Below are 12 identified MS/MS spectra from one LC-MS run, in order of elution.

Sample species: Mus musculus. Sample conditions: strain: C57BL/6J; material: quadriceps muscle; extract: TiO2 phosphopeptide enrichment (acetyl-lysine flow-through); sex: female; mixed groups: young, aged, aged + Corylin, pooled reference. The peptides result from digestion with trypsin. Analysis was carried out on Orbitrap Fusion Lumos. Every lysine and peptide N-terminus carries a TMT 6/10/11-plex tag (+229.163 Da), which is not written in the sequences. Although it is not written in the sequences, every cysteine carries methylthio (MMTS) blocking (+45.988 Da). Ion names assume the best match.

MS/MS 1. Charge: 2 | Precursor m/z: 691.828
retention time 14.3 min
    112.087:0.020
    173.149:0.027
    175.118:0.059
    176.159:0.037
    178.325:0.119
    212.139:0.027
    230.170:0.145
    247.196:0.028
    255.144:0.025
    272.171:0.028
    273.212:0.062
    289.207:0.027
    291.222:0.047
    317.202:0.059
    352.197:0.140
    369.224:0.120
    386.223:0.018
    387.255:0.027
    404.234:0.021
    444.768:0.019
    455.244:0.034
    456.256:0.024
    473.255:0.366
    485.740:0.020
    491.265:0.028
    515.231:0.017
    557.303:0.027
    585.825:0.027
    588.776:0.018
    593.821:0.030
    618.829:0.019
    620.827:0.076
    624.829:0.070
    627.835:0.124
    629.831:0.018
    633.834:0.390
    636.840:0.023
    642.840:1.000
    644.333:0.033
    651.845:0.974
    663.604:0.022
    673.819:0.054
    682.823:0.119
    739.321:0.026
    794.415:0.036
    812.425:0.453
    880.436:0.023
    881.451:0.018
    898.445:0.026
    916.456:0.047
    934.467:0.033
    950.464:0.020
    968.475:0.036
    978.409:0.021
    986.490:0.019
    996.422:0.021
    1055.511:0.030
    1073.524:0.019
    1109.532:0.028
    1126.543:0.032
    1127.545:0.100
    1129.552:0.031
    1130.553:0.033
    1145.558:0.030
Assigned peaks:
| m/z | ion |
|---|---|
| 175.118 | y1 |
| 272.171 | y2 |
| 369.224 | y3 |
| 456.256 | y4 |
| 557.303 | y5 |
| 644.333 | y6 |
| 812.425 | y8 |
| 317.202 | b1 |
| 404.234 | b2 |
| 739.321 | b5 |
| 255.144 | y2-NH3 |
| 352.197 | y3-NH3 |
| 794.415 | y8-H2O |
| 881.451 | y9-H3PO4 |
| 968.475 | y10-H3PO4 |
| 386.223 | b2-H2O |
| 473.255 | b3-H3PO4 |
| 916.456 | b8-H3PO4 |
| 996.422 | b8-H2O |
| 289.207 | a1 |
| 642.840 | prec-H3PO4++ |
| 682.823 | prec-H2O++ |
| 112.087 | immonium R-NH3 |
| 230.170 | tag ion |
Ranked matches:
* SSS(ph)PASTSPPR: firm, 99%
Stretches of unproven order: P4-A5

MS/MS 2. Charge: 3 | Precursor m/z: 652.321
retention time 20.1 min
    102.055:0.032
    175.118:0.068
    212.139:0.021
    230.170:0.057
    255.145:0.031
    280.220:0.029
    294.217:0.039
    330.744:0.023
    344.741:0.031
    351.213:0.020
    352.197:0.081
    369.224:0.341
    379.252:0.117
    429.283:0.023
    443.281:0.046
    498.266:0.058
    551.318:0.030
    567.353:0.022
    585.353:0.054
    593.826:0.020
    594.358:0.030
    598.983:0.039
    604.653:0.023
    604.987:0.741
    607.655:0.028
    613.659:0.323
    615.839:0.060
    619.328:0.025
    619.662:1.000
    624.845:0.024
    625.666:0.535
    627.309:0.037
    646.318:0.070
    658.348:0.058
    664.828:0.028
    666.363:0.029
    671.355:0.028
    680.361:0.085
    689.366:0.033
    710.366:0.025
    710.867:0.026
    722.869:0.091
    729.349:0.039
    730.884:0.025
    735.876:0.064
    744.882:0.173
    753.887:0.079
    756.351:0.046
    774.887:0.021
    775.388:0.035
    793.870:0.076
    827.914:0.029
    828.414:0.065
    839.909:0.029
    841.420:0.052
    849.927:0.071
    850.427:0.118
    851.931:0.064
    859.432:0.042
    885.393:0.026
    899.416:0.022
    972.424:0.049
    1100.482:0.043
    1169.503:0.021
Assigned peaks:
| m/z | ion |
|---|---|
| 175.118 | y1 |
| 369.224 | y3 |
| 498.266 | y4 |
| 627.309 | y5 |
| 756.351 | y6 |
| 885.393 | y7 |
| 972.424 | y8 |
| 1100.482 | y9 |
| 294.217 | b1++ |
| 344.741 | b2++ |
| 664.828 | b7++ |
| 729.349 | b8++ |
| 793.870 | b9++ |
| 255.145 | y2-NH3 |
| 351.213 | y3-H2O |
| 352.197 | y3-NH3 |
| 1169.503 | y10-H3PO4 |
| 379.252 | b3-H3PO4++ |
| 443.281 | b4-H3PO4++ |
| 551.318 | b6-H3PO4++ |
| 615.839 | b7-H3PO4++ |
| 680.361 | b8-H3PO4++ |
| 744.882 | b9-H3PO4++ |
| 619.662 | prec-H3PO4+++ |
| 646.318 | prec-H2O+++ |
| 102.055 | immonium E |
| 230.170 | tag ion |
Ranked matches:
* KTS(ph)QSEEEEPPR: firm, 98%
Stretches of unproven order: none

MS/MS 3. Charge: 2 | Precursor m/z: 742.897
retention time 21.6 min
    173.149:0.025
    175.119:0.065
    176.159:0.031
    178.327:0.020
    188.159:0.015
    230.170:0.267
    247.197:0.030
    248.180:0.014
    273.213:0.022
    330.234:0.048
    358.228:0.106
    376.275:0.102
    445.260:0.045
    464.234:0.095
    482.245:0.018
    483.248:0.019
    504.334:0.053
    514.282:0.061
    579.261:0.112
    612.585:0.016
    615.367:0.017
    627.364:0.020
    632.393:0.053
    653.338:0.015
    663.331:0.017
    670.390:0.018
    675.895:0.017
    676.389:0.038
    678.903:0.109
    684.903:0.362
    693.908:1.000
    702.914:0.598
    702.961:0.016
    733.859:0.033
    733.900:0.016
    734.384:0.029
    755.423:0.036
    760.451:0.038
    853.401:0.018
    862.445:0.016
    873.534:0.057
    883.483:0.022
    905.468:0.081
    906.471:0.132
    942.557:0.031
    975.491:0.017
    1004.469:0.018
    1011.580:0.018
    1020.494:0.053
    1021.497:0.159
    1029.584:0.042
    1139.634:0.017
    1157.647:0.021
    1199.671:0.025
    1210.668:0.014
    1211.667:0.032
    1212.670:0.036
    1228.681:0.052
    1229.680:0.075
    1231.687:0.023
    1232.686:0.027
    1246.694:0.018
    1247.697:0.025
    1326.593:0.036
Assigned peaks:
| m/z | ion |
|---|---|
| 376.275 | y1 |
| 504.334 | y2 |
| 632.393 | y3 |
| 760.451 | y4 |
| 873.534 | y5 |
| 358.228 | b1 |
| 445.260 | b2 |
| 853.401 | b5 |
| 615.367 | y3-NH3 |
| 942.557 | y6-H3PO4 |
| 1029.584 | y7-H3PO4 |
| 514.282 | b3-H3PO4 |
| 627.364 | b4-H3PO4 |
| 755.423 | b5-H3PO4 |
| 883.483 | b6-H3PO4 |
| 330.234 | a1 |
| 693.908 | prec-H3PO4++ |
| 734.384 | prec-NH3++ |
| 230.170 | tag ion |
Ranked matches:
* QSS(ph)LQQQK: firm, 99%
Stretches of unproven order: none

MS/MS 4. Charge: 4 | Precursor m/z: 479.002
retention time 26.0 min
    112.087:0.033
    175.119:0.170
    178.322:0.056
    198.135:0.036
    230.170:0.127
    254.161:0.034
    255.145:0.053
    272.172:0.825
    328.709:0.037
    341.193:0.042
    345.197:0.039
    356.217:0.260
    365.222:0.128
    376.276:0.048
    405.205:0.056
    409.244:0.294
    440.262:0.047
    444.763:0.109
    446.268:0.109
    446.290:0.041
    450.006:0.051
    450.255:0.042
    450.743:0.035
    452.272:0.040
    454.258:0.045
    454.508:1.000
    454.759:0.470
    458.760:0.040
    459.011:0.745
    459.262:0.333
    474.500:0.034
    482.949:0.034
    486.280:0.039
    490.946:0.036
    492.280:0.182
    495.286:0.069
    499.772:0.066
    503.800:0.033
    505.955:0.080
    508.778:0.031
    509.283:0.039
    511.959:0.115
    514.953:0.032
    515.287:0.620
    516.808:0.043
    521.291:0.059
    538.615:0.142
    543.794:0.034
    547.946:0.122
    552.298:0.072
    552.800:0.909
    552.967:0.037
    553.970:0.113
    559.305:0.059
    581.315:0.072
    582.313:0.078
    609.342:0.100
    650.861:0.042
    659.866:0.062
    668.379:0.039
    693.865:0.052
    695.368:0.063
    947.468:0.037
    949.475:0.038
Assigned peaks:
| m/z | ion |
|---|---|
| 175.119 | y1 |
| 272.172 | y2 |
| 405.205 | y6++ |
| 345.197 | b1 |
| 409.244 | b3++ |
| 444.763 | b4++ |
| 495.286 | b5++ |
| 552.800 | b6++ |
| 609.342 | b7++ |
| 659.866 | b8++ |
| 492.280 | b9+++ |
| 547.946 | b10+++ |
| 254.161 | y2-H2O |
| 255.145 | y2-NH3 |
| 341.193 | y3-H3PO4 |
| 356.217 | y6-H3PO4++ |
| 499.772 | y9-H3PO4++ |
| 486.280 | b5-H2O++ |
| 543.794 | b6-H2O++ |
| 650.861 | b8-H2O++ |
| 454.508 | prec-H3PO4++++ |
| 474.500 | prec-H2O++++ |
| 112.087 | immonium R-NH3 |
| 230.170 | tag ion |
| 454.759 | prec-H3PO4++++ isotope |
Ranked matches:
* DKDATDLTRS(ph)PR: firm, 98%
Stretches of unproven order: K2-D3

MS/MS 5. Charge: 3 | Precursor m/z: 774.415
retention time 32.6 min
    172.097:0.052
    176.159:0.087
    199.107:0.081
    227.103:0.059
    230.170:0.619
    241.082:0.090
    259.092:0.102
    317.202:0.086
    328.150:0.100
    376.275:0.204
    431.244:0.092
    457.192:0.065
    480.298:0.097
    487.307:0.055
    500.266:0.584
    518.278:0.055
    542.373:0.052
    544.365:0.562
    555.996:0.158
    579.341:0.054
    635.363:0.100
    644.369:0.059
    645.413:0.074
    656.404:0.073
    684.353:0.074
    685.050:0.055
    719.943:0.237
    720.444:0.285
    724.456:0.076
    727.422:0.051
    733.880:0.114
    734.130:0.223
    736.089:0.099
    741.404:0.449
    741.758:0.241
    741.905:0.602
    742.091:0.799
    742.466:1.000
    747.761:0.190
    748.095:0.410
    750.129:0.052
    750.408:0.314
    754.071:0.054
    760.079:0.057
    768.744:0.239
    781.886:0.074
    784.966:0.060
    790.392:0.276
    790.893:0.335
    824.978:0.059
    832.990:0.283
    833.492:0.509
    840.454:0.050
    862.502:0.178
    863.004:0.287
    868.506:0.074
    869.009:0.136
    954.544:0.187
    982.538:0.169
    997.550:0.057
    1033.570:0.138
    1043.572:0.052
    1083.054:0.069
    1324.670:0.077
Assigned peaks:
| m/z | ion |
|---|---|
| 376.275 | y1 |
| 544.365 | y3 |
| 645.413 | y4 |
| 742.466 | y5 |
| 954.544 | y7 |
| 656.404 | y8++ |
| 862.502 | y12++ |
| 317.202 | b1 |
| 431.244 | b2 |
| 684.353 | b8++ |
| 790.392 | b10++ |
| 724.456 | y5-H2O |
| 500.266 | b3-H3PO4 |
| 635.363 | b8-H3PO4++ |
| 741.404 | b10-H3PO4++ |
| 781.886 | b10-NH3++ |
| 741.758 | prec-H3PO4+++ |
| 768.744 | prec-NH3+++ |
| 230.170 | tag ion |
| 741.905 | b10-H3PO4++ isotope |
| 790.893 | b10++ isotope |
| 863.004 | y12++ isotope |
Ranked matches:
* SNS(ph)PVSEKPDPTPAK: good, 95%
* SNSPVS(ph)EKPDPTPAK: speculative, 5%
The fragments leave the site open.
Stretches of unproven order: P4-E7, P9-D10, P13-A14

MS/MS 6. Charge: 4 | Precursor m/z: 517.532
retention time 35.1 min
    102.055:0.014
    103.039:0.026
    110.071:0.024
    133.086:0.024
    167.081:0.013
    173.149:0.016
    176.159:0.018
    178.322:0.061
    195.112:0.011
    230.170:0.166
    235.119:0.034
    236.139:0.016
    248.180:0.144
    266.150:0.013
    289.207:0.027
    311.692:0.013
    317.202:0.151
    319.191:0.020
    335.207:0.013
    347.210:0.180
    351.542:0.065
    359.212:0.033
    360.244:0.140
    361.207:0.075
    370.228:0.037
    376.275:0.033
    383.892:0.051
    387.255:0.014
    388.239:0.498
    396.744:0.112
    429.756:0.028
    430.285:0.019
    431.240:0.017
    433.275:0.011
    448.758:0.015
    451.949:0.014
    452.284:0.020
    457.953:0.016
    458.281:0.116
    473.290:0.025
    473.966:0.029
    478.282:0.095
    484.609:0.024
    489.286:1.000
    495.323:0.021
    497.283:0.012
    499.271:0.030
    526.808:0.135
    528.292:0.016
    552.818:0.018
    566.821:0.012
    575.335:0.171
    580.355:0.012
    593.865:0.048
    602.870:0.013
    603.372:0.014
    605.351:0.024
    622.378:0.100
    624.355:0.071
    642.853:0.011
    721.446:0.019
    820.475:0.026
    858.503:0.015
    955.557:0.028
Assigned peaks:
| m/z | ion |
|---|---|
| 622.378 | y5 |
| 311.692 | y5++ |
| 721.446 | y6 |
| 858.503 | y7 |
| 429.756 | y7++ |
| 955.557 | y8 |
| 478.282 | y8++ |
| 319.191 | y8+++ |
| 526.808 | y9++ |
| 351.542 | y9+++ |
| 575.335 | y10++ |
| 383.892 | y10+++ |
| 359.212 | b1 |
| 458.281 | b2 |
| 605.351 | y5-NH3 |
| 566.821 | y10-NH3++ |
| 624.355 | b4-H3PO4 |
| 820.475 | b6-H3PO4 |
| 430.285 | a2 |
| 431.240 | int. PPHV |
| 528.292 | int. PPPHV |
| 102.055 | immonium E |
| 110.071 | immonium H |
| 230.170 | tag ion |
Ranked matches:
* EVPS(ph)PVPPPHVPPRPR: firm, 99%
Stretches of unproven order: P3-V6, P12-R16

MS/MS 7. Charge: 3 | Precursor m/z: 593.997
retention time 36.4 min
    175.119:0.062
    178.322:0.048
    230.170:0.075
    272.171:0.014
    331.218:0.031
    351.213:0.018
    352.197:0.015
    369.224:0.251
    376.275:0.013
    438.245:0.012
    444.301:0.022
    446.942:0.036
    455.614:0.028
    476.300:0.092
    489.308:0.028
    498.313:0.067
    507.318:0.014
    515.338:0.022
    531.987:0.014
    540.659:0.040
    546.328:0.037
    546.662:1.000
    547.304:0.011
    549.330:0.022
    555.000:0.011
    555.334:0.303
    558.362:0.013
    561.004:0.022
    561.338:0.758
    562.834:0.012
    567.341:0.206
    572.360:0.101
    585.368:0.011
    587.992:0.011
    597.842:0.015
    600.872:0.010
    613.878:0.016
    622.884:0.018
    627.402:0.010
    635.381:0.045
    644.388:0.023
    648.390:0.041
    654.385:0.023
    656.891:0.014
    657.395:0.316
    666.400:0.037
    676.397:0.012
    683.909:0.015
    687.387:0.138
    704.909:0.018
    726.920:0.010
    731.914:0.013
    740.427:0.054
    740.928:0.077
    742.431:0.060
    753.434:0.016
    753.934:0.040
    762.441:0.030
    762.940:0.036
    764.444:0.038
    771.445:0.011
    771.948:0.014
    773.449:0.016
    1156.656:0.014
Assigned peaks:
| m/z | ion |
|---|---|
| 175.119 | y1 |
| 272.171 | y2 |
| 369.224 | y3 |
| 547.304 | y7++ |
| 331.218 | b1 |
| 444.301 | b2 |
| 515.338 | b3 |
| 572.360 | b4 |
| 687.387 | b5 |
| 622.884 | b8++ |
| 351.213 | y3-H2O |
| 352.197 | y3-NH3 |
| 438.245 | y4-H3PO4 |
| 498.313 | y7-H3PO4++ |
| 676.397 | y11-H3PO4++ |
| 613.878 | b8-H2O++ |
| 657.395 | b9-H3PO4++ |
| 561.338 | prec-H3PO4+++ |
| 587.992 | prec-H2O+++ |
| 230.170 | tag ion |
Ranked matches:
* TLAGDVKTS(ph)PPR: good, 95%
Stretches of unproven order: V6-T8

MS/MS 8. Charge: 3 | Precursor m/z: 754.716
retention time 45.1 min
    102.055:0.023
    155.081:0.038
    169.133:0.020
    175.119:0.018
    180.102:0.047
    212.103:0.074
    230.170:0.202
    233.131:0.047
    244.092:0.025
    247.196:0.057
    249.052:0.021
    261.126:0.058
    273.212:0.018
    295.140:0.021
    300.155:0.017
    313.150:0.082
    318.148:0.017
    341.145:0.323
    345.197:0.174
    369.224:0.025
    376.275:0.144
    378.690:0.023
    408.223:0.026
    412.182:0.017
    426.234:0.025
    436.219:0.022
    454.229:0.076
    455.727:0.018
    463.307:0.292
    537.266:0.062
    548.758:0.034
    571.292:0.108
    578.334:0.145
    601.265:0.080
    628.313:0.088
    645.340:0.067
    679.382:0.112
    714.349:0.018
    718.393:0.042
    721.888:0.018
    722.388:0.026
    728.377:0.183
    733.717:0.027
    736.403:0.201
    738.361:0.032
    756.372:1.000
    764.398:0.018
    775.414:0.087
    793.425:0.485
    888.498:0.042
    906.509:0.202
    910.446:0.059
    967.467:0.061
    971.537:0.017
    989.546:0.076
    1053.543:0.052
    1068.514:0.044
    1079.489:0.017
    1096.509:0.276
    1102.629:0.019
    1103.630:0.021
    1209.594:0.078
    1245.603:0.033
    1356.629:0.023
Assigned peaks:
| m/z | ion |
|---|---|
| 376.275 | y1 |
| 463.307 | y2 |
| 578.334 | y3 |
| 679.382 | y4 |
| 736.403 | y5 |
| 793.425 | y6 |
| 906.509 | y7 |
| 1053.543 | y8 |
| 345.197 | b1 |
| 571.292 | b3 |
| 628.313 | b4 |
| 756.372 | b5 |
| 910.446 | b7 |
| 967.467 | b8 |
| 1096.509 | b9 |
| 1209.594 | b10 |
| 1356.629 | b11 |
| 718.393 | y5-H2O |
| 775.414 | y6-H2O |
| 888.498 | y7-H2O |
| 989.546 | y8-CH4SO |
| 1102.629 | y9-CH4SO |
| 738.361 | b5-H2O |
| 1079.489 | b9-NH3 |
| 728.377 | a5 |
| 1068.514 | a9 |
| 155.081 | int. PG |
| 212.103 | int. PGG |
| 233.131 | int. LM(ox)-CO |
| 244.092 | int. GGE |
| 261.126 | int. LM(ox) |
| 300.155 | int. GEL |
| 318.148 | int. M(ox)LG |
| 341.145 | int. PGGE |
| 412.182 | int. PEGQ |
| 454.229 | int. PGGEL |
| 601.265 | int. PGGELM(ox) |
| 102.055 | immonium E |
| 230.170 | tag ion |
| 1103.630 | y9-CH4SO isotope |
Ranked matches:
* DPEGQPGGELM(ox)LGGTDSK: firm, 99%
Stretches of unproven order: P2-E3, P6-G7

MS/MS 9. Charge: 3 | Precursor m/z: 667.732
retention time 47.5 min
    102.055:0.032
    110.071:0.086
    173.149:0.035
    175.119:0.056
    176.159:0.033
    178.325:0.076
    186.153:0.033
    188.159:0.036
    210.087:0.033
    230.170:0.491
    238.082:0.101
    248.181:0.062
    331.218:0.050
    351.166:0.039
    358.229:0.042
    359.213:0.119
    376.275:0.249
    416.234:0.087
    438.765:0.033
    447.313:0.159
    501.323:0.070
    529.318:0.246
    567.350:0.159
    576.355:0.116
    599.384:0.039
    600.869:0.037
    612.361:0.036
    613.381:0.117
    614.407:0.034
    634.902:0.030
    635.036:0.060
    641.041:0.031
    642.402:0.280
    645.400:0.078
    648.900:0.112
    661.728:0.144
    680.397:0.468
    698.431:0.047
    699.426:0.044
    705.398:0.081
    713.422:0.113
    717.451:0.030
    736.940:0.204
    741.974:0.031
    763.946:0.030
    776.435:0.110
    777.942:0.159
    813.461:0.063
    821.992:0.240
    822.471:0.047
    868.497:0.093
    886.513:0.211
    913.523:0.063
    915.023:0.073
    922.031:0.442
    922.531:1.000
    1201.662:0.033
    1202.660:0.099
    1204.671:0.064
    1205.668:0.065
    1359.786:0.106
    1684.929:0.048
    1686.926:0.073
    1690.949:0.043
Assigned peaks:
| m/z | ion |
|---|---|
| 376.275 | y1 |
| 447.313 | y2 |
| 576.355 | y3 |
| 705.398 | y4 |
| 776.435 | y5 |
| 567.350 | y6++ |
| 1359.786 | y8 |
| 680.397 | y8++ |
| 736.940 | y9++ |
| 821.992 | y11++ |
| 359.213 | b1 |
| 416.234 | b2 |
| 529.318 | b3 |
| 642.402 | b4 |
| 868.497 | b6 |
| 613.381 | b7++ |
| 648.900 | b8++ |
| 713.422 | b9++ |
| 777.942 | b10++ |
| 813.461 | b11++ |
| 331.218 | a1 |
| 501.323 | a3 |
| 614.407 | a4 |
| 661.728 | prec-H2O+++ |
| 102.055 | immonium E |
| 230.170 | tag ion |
Ranked matches:
* EGILPEKAEEAK: firm, 99%
Stretches of unproven order: P5-E6

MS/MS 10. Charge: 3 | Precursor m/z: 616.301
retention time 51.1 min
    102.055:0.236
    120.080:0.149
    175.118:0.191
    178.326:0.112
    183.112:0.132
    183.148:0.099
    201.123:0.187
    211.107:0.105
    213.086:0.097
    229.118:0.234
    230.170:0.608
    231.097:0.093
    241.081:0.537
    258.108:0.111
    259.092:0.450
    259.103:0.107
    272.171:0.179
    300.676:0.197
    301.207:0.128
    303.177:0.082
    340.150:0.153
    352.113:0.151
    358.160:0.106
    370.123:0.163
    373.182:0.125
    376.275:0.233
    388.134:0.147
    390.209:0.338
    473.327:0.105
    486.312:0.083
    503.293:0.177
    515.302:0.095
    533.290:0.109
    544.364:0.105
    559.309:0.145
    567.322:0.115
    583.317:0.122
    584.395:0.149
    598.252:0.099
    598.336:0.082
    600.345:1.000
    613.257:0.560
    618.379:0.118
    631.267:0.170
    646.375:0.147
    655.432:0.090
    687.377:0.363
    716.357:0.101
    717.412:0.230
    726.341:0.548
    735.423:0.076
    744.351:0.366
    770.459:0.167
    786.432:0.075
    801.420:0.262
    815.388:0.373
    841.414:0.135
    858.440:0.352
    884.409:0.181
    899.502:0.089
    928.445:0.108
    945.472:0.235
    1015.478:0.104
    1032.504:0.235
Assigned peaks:
| m/z | ion |
|---|---|
| 175.118 | y1 |
| 303.177 | y2 |
| 390.209 | y3 |
| 503.293 | y4 |
| 600.345 | y5 |
| 300.676 | y5++ |
| 687.377 | y6 |
| 801.420 | y7 |
| 858.440 | y8 |
| 945.472 | y9 |
| 1032.504 | y10 |
| 631.267 | b3 |
| 744.351 | b4 |
| 815.388 | b5 |
| 373.182 | y3-NH3 |
| 583.317 | y5-NH3 |
| 841.414 | y8-NH3 |
| 928.445 | y9-NH3 |
| 1015.478 | y10-NH3 |
| 533.290 | b3-H3PO4 |
| 613.257 | b3-H2O |
| 646.375 | b4-H3PO4 |
| 726.341 | b4-H2O |
| 717.412 | b5-H3PO4 |
| 884.409 | b6-H2O |
| 716.357 | a4 |
| 183.112 | int. SL-H2O |
| 201.123 | int. SL |
| 259.103 | int. SGN |
| 120.080 | immonium F |
| 230.170 | tag ion |
Ranked matches:
* S(ph)FSLASSGNSPISQR: good, 95%
Stretches of unproven order: S1-S3

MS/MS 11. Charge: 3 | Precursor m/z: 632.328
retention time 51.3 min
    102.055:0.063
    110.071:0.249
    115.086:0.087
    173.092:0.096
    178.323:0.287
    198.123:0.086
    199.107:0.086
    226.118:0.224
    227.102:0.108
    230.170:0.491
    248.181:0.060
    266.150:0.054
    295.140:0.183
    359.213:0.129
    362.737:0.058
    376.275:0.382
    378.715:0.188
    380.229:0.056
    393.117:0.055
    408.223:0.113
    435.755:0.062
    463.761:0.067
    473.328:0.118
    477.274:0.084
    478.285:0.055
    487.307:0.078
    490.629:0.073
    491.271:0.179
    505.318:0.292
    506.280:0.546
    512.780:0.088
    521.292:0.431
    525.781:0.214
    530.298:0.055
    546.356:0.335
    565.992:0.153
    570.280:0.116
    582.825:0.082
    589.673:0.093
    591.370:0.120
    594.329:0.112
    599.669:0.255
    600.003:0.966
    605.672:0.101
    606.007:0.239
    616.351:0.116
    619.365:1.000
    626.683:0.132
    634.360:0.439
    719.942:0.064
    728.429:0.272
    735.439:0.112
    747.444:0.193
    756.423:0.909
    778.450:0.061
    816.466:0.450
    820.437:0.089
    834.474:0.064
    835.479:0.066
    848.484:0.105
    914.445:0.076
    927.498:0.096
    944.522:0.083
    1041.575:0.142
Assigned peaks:
| m/z | ion |
|---|---|
| 376.275 | y1 |
| 505.318 | y2 |
| 634.360 | y3 |
| 747.444 | y4 |
| 914.445 | y5 |
| 570.280 | y7++ |
| 359.213 | b1 |
| 506.280 | b2 |
| 619.365 | b3 |
| 756.423 | b4 |
| 378.715 | b4++ |
| 491.271 | b6++ |
| 487.307 | y2-H2O |
| 616.351 | y3-H2O |
| 816.466 | y5-H3PO4 |
| 944.522 | y6-H3PO4 |
| 1041.575 | y7-H3PO4 |
| 521.292 | y7-H3PO4++ |
| 525.781 | b7-H3PO4++ |
| 478.285 | a2 |
| 591.370 | a3 |
| 728.429 | a4 |
| 599.669 | prec-H3PO4+++ |
| 198.123 | int. PQ-CO |
| 226.118 | int. PQ |
| 393.117 | int. PQS(ph) |
| 102.055 | immonium E |
| 110.071 | immonium H |
| 230.170 | tag ion |
Ranked matches:
* EFIHPQS(ph)IEEK: firm, 99%
Stretches of unproven order: P5-Q6

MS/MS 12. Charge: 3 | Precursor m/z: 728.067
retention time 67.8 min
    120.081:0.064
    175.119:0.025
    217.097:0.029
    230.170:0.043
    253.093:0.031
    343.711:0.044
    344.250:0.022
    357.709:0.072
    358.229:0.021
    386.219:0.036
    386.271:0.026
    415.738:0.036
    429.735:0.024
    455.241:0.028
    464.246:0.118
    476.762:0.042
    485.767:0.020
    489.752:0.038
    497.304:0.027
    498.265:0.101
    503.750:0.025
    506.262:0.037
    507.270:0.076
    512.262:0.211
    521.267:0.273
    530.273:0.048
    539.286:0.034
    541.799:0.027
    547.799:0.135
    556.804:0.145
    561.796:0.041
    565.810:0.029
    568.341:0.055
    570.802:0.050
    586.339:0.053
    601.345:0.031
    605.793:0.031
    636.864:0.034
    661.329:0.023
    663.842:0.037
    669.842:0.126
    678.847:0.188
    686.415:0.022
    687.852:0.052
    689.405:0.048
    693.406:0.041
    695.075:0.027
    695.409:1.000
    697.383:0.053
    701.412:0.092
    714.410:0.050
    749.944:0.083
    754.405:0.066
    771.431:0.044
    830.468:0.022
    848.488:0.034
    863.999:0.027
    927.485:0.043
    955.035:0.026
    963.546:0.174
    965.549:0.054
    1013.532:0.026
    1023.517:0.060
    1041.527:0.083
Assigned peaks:
| m/z | ion |
|---|---|
| 175.119 | y1 |
| 358.229 | b1 |
| 586.339 | b3 |
| 601.345 | b6++ |
| 636.864 | b7++ |
| 693.406 | b8++ |
| 749.944 | b9++ |
| 863.999 | y13-H3PO4++ |
| 848.488 | b11-H3PO4++ |
| 695.409 | prec-H3PO4+++ |
| 230.170 | tag ion |
Ranked matches:
* QLDEKEALIS(ph)QLTR: good, 90%
* QLDEKEALISQLT(ph)R: speculative, 5%
The fragments leave the site open.
Stretches of unproven order: L2-D3, E4-E6, S10-T13